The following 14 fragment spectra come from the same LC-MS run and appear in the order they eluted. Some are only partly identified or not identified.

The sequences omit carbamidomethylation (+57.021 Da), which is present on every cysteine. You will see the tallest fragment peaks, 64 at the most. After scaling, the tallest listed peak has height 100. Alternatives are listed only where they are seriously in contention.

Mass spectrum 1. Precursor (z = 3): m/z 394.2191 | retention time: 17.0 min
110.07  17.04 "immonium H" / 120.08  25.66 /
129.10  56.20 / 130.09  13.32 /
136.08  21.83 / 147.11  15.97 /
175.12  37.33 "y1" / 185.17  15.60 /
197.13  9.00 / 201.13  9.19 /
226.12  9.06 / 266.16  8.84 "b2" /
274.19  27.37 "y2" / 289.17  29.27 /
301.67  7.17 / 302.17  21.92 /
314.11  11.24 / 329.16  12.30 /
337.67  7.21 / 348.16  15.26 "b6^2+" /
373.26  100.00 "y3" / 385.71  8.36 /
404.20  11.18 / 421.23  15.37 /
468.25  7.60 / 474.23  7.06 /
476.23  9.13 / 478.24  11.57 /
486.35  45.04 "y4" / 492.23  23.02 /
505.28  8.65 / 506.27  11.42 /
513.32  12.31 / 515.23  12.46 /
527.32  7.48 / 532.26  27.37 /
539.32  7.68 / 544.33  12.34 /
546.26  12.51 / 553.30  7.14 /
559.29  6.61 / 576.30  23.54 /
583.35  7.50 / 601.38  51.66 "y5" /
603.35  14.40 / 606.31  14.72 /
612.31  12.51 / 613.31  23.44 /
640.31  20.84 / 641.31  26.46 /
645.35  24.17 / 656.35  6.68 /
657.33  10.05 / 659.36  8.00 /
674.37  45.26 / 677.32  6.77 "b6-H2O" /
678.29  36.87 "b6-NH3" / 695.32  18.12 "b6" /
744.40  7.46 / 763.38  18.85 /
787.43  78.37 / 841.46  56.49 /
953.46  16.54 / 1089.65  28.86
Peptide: HKDAQDIVVR (0.99)

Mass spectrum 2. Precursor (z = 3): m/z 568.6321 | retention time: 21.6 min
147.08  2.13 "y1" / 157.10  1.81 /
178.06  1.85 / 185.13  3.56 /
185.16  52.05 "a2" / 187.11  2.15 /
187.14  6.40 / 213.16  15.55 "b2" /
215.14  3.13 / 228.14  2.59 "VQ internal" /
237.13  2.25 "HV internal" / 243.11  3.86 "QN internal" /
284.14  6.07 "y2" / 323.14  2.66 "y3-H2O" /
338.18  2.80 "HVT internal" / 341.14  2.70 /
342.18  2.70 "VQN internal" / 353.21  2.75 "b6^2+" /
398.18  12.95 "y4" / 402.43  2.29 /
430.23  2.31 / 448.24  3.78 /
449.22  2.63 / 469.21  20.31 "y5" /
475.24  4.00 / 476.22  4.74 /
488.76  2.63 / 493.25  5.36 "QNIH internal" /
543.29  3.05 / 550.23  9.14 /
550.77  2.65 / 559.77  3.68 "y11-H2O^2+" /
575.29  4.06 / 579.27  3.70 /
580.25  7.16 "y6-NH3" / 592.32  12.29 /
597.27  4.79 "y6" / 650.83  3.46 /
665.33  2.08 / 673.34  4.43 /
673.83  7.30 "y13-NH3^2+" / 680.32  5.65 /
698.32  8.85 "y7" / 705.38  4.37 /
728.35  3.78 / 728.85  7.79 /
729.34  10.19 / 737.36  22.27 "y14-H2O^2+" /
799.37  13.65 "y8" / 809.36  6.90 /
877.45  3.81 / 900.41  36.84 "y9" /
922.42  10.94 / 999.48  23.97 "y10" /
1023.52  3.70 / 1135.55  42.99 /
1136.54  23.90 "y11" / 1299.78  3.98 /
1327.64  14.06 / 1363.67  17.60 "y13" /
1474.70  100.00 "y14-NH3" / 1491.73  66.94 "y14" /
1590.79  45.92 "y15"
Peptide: LVQNIHVTTTQAGGHQ (0.99)

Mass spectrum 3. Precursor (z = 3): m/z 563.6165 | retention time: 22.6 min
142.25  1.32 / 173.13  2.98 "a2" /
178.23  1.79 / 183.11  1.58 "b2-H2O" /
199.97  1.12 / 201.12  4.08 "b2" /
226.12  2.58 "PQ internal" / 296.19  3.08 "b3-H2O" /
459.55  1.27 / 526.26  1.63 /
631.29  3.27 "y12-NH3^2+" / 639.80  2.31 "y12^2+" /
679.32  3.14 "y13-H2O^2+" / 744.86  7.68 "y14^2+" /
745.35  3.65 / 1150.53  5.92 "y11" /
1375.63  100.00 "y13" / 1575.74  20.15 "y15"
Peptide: ISLPQSEEGKGDDVSK (0.90)

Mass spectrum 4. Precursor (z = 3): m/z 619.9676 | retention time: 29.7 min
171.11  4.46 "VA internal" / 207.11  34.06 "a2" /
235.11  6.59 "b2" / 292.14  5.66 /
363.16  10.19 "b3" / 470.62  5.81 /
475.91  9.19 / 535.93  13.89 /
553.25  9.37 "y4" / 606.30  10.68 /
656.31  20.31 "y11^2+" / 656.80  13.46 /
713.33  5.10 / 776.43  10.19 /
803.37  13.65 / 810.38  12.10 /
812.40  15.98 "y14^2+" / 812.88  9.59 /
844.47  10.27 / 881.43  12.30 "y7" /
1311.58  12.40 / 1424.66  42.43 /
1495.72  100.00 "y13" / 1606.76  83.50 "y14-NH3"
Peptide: AYQALTDDVAKENYEK (0.90)

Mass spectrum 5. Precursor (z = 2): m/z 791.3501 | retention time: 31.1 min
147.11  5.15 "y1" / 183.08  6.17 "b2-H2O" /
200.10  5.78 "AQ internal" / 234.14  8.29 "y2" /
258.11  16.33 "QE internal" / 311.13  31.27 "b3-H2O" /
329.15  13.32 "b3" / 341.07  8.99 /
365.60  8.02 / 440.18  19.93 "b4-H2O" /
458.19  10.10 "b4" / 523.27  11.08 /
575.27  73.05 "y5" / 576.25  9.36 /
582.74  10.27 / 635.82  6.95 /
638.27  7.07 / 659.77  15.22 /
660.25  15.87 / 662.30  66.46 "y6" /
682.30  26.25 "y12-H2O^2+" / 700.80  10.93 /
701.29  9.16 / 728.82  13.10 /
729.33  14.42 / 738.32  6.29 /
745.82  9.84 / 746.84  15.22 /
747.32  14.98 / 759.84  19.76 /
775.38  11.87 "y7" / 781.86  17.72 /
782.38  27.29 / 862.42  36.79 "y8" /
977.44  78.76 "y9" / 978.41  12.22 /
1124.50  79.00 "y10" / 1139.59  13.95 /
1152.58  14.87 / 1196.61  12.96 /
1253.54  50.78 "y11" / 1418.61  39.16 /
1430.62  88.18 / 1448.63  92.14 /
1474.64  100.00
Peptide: EAQEFDSLSPDESK (0.99)

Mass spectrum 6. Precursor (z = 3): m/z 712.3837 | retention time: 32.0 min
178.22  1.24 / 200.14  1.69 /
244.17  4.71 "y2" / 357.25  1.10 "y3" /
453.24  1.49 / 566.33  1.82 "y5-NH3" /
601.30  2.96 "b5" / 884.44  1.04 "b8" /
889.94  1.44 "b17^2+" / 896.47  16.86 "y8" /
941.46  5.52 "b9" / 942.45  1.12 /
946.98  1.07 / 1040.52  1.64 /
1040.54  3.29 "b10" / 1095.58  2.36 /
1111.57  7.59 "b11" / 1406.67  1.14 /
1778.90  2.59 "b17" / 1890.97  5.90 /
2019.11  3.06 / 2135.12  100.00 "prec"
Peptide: DRTEVPSVGVAKPSEPELPK (0.90)

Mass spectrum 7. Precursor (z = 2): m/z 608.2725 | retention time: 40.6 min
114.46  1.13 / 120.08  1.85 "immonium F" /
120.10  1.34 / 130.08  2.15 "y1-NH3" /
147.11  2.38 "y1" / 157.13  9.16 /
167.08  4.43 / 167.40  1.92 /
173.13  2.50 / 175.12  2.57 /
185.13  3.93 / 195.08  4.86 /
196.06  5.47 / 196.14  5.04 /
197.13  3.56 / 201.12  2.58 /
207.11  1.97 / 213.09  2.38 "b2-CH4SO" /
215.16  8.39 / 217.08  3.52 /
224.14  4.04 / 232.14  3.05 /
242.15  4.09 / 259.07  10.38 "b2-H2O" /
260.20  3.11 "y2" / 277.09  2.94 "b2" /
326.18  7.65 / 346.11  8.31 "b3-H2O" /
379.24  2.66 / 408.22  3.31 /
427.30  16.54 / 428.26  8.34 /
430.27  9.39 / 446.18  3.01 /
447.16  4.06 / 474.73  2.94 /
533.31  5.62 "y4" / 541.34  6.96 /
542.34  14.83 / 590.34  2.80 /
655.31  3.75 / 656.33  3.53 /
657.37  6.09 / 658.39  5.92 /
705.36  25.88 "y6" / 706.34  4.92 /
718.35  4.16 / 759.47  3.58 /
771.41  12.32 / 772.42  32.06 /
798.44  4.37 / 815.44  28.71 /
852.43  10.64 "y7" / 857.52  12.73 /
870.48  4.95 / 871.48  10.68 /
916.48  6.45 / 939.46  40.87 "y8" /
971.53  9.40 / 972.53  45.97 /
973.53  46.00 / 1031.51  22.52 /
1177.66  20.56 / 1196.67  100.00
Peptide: EM(+15.99)SFGDCLIK (0.99)

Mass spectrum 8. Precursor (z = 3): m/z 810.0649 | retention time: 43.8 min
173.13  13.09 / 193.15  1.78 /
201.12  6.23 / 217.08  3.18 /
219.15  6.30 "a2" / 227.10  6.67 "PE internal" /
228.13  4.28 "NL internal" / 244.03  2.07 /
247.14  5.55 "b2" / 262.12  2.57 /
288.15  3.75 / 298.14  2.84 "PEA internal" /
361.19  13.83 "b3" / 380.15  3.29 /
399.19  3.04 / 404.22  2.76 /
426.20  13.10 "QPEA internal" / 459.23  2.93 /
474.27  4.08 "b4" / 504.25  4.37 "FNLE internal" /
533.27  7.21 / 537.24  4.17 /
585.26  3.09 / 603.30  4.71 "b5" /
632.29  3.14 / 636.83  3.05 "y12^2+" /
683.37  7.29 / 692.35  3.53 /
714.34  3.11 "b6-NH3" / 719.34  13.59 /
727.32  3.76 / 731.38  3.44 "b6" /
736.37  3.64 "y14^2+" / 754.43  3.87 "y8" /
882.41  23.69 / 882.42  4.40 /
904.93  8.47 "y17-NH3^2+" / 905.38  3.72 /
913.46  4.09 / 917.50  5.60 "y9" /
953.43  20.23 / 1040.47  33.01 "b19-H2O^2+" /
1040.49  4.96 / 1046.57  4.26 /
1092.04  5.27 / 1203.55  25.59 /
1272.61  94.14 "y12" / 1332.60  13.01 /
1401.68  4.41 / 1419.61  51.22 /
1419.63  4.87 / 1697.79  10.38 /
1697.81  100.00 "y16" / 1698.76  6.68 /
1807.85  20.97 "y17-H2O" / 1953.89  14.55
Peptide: VFNLEQPEAQPEEYAGHTGAIK (0.90)
Likely also present: TVSEYSAYWEQTR, charge 2, m/z 810.37; its peaks: y4 533.27, y5 719.34, y6 882.41, y9 1203.55, y10 1332.60, y11 1419.63

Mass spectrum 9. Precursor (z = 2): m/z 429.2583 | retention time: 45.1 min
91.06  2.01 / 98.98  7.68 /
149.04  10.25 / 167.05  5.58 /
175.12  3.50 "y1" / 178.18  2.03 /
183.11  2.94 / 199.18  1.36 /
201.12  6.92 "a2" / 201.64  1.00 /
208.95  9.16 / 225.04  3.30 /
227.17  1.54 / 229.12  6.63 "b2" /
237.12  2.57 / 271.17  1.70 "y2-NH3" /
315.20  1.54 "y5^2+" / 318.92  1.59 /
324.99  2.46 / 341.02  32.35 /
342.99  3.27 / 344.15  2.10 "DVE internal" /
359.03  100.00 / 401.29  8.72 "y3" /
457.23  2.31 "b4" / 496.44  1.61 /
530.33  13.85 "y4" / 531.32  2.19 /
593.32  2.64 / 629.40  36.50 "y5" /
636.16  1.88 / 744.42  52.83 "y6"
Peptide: IDVELLR (0.99)

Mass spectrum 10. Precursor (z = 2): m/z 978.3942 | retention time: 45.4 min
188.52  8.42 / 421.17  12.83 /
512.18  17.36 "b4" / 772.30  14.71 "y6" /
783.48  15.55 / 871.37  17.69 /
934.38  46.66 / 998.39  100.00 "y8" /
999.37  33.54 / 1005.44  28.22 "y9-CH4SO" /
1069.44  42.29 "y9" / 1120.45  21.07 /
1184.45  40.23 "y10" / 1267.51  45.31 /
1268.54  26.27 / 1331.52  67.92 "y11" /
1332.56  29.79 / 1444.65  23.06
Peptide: TSYCIFDAPESM(+15.99)ESM(+15.99)R (0.90)

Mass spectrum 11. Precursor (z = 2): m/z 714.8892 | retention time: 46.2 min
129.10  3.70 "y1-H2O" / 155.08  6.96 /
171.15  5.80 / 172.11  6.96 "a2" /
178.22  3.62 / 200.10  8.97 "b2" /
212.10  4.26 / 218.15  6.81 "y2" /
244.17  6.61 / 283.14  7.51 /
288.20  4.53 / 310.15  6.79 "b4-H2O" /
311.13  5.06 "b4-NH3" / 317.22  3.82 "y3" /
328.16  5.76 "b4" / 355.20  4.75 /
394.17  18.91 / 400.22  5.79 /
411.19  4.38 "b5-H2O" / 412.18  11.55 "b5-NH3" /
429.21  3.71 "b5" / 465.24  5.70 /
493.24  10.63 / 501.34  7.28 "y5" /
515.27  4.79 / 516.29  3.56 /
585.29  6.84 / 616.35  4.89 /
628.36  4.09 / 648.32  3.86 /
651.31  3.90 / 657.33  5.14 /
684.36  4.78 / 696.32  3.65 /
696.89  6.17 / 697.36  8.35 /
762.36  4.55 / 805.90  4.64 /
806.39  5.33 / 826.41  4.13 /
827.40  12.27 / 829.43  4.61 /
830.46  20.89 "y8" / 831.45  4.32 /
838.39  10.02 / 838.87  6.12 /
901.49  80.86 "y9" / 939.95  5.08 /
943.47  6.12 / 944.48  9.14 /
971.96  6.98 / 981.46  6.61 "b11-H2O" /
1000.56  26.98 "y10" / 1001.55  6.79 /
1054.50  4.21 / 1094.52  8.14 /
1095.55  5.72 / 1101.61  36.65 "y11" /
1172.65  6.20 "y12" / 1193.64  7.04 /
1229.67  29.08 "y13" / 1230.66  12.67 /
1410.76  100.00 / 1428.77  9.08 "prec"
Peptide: QAGATVADVDALVAK (0.99)
Likely also present: KAAEPAEELDAADEALAAEPK, charge 3, m/z 713.69; its peaks: y2 244.17, b4 400.22, y6 628.36, y9 943.47, b10 1054.50

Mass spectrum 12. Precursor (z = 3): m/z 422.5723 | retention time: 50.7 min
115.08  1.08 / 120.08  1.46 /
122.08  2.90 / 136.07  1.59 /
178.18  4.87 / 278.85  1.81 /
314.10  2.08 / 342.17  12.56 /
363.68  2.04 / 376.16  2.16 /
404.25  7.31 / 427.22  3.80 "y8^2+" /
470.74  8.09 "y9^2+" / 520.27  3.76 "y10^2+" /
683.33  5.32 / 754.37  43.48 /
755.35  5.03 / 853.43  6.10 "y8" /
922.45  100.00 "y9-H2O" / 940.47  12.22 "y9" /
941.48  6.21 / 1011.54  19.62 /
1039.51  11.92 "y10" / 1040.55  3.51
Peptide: ILVSHGADINAR (0.65)

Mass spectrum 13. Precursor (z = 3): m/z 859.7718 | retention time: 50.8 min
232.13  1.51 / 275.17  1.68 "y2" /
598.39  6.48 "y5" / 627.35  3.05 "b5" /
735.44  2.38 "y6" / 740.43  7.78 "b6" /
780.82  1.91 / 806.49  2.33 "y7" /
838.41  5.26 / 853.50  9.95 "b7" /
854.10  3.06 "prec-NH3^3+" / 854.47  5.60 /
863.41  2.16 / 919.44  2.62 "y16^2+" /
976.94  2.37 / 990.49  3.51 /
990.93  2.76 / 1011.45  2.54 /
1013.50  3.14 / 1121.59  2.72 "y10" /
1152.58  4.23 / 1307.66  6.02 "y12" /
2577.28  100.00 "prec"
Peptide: LRDIEILCQEADDAEAHPIIQK (0.90)

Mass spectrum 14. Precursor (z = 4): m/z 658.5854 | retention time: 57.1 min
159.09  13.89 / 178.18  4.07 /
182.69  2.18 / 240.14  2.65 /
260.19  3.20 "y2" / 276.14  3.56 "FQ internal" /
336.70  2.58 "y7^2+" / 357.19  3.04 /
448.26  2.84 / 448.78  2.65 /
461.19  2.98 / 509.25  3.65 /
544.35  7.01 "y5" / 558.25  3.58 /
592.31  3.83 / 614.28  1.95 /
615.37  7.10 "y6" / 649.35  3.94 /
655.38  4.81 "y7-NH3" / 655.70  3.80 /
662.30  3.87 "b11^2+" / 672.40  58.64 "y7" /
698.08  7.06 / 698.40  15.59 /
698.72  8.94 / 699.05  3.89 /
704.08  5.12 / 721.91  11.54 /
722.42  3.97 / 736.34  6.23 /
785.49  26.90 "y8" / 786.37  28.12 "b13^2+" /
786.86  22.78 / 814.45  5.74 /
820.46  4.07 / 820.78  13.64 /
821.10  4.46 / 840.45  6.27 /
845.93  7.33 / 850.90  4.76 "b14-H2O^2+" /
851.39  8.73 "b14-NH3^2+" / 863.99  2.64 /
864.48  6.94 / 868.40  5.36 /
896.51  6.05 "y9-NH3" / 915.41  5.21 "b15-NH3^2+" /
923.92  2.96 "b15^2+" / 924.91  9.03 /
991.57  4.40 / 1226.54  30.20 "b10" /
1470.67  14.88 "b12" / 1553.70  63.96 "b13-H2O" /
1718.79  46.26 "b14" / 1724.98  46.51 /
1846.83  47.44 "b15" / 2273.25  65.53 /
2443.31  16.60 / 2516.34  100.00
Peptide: KFDSSFDRDQPFTFQLGAGQVIK (0.90)

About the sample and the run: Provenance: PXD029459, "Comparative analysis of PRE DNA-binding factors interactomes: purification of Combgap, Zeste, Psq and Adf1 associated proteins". Material from Drosophila melanogaster was analysed. S2 nuclear extract immunoprecipitated with antibody-coupled protein A Sepharose, SDS elution, TCA precipitation, SDC reduction/alkylation, trypsin digestion, SDB-RPS StageTip cleanup; nanoLC C18 reverse phase, Orbitrap Fusion Lumos, DDA with HCD. Sample details: strain: S2 cells; material: nuclear extract; extract: immunoprecipitation eluate. Digestion protease: trypsin. Note that the instrument was Orbitrap Fusion Lumos.